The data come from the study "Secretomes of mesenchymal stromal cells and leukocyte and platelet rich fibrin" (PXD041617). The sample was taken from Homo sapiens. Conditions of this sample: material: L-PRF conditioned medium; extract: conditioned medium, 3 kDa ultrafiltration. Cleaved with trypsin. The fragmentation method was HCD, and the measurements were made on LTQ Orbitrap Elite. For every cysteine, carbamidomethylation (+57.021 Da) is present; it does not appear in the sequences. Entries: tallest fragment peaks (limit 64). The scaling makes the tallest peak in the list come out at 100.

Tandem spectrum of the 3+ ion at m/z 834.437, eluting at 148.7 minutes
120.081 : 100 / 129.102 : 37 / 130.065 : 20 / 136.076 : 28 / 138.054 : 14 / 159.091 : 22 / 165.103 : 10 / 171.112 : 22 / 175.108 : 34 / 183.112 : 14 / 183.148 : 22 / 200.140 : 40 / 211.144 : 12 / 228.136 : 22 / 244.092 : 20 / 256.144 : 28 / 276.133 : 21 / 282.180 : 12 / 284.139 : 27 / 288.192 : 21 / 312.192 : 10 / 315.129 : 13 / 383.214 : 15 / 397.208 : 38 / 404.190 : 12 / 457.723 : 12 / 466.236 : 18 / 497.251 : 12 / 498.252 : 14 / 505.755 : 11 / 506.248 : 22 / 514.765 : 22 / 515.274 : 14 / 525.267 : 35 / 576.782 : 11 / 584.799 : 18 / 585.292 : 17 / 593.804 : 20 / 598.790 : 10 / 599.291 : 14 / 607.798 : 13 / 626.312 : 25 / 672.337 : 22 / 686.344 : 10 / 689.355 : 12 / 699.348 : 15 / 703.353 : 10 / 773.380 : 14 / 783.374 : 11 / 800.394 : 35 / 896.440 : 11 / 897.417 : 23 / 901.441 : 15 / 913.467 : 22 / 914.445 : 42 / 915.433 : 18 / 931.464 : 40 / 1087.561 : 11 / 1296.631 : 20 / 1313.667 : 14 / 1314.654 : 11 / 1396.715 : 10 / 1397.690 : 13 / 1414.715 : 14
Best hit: QVFKAENNPWVTPIADQFQLGV [highly likely]
Modified residues: none; Monoisotopic mass: 2500.2751 Da; Backbone bonds with an ion: 8 of 21; Protein: Ras suppressor protein 1 (RSU1, Q15404); Taxon: Homo sapiens; Termini: one end was not made by the enzyme; Residues the ladder does not order: Q1-V2, F3-N8, P13-Q19, G21-V22
Assigned peaks: imm. F (120.081) | b8-NH3 (914.445) | a2 (200.140) | b8 (931.464) | internal PIAD (397.208) | b7-NH3 (800.394) | internal PIADQ (525.267) | y2 (175.108) | internal PW-CO (256.144) | internal PW (284.139) | imm. W (159.091) | internal LG (171.112) | b9-NH3^2 (506.248) | internal PIADQF (672.337) | b2 (228.136) | internal PI-CO (183.148) | b9^2 (514.765) | internal QF (276.133) | y3 (288.192) | b11-NH3 (1296.631) | internal EN (244.092) | b8^2 (466.236) | b12-NH3^2 (699.348) | b11 (1313.667) | b12 (1414.715) | b10-NH3^2 (599.291) | internal AEN (315.129) | b10^2 (607.798) | b12-NH3 (1397.690) | internal PIA (282.180) | b8-NH3^2 (457.723) | internal NPWV (497.251) | internal PI (211.144) | b9-H2O^2 (505.755) | internal TPI (312.192) | b12-H2O (1396.715) | b10-H2O^2 (598.790)